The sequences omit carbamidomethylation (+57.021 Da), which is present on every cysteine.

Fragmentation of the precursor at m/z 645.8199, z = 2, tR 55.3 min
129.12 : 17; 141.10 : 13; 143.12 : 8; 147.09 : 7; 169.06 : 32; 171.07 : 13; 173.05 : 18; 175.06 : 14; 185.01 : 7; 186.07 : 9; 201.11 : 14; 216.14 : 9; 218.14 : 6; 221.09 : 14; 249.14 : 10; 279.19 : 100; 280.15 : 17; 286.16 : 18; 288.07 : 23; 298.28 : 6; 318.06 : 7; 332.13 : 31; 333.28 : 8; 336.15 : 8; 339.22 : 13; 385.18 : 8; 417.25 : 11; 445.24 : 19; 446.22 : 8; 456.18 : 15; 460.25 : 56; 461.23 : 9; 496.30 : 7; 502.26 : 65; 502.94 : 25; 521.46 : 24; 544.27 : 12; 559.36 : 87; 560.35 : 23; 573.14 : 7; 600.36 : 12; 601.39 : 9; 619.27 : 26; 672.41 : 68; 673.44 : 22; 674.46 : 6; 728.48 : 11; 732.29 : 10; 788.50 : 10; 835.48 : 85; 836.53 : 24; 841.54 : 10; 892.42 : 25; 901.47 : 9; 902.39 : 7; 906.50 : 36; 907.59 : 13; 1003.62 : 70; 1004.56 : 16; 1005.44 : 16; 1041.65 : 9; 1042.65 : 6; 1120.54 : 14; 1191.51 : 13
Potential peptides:
1. DGDPAYIVGVER [99%]
Precursor mass error: +0.1 ppm
Explained intensity: 53%
Cleavages seen: 8 of 11
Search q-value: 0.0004
Residues whose order the peaks leave open: D1-G2, G9-E11
Matched peaks:
- b2+, 173.05
- y1+, 175.06
- y2-H2O+, 286.16
- b3+, 288.07
- b4+, 385.18
- b5+, 456.18
- y4+, 460.25
- y4+ M+1, 461.23
- y9++, 502.26
- y5+, 559.36
- y5+ M+1, 560.35
- b6+, 619.27
- y6+, 672.41
- y6+ M+1, 673.44
- b7+, 732.29
- y7+, 835.48
- y7+ M+1, 836.53
- y8+, 906.50
- y8+ M+1, 907.59
- y9+, 1003.62
- y9+ M+1, 1004.56

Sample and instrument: Enzyme: trypsin. Spectra from Orbitrap Fusion, fragmentation method HCD. Low-resolution MS/MS; allow 0.5 m/z on fragment masses.